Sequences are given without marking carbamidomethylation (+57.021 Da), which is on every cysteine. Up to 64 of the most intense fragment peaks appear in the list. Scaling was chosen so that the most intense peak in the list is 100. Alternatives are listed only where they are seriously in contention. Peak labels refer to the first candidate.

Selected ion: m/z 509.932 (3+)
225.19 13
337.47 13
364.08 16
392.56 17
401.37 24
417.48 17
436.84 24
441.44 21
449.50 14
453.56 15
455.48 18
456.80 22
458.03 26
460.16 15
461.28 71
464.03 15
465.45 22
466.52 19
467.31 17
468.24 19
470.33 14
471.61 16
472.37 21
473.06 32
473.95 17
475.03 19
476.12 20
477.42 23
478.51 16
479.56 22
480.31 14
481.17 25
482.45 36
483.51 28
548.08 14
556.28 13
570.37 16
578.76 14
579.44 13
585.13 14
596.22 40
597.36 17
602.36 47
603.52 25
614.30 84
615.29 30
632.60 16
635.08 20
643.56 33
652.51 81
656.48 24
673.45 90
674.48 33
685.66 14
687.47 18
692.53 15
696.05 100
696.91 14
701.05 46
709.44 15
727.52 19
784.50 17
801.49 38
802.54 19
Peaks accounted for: y3 at 417.48 | y5 at 602.36 | y6 at 673.45 | y6++ at 337.47 | y7 at 801.49 | y7++ at 401.37 | y8++ at 458.03 | y10++ at 578.76 | y11++ at 652.51 | y12++ at 696.05 | b2 at 225.19 | b5 at 614.30 | b6 at 727.52 | b8++ at 464.03 | b10++ at 556.28 | y4-H2O at 470.33 | b5 isotope at 615.29 | y6 isotope at 674.48 | y7 isotope at 802.54
Sequence: HSFQNLQANANKR
Certainty: 0.99
PTMs: none
Molecular formula: C64H102N24O20
Monoisotopic mass: 1526.7702 Da
Explained intensity: 42%
Protein match: Amphiphysin (Amph, Q7KLE5)
Protein positions: 150-162
Species: Drosophila melanogaster
Measured neutral mass: 1526.774 Da
Order not shown by the fragments: Q4-N5, N9-A10, N11-R13

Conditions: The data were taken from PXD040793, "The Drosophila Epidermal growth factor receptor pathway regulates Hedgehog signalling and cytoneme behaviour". Sampled organism(s): Drosophila melanogaster. Sample details: material: whole larvae; genotype: act-Gal4, Gal80ts > UAS-Ihog-RFP; treatment: RFP-Trap pull-down of Ihog-RFP; time: 18 h transgene expression; extract: RFP-Trap immunoprecipitate. The proteins had been digested by trypsin. Fragment spectra were generated by CID and measured on LTQ Orbitrap Velos. Low-resolution MS/MS; allow 0.5 m/z on fragment masses.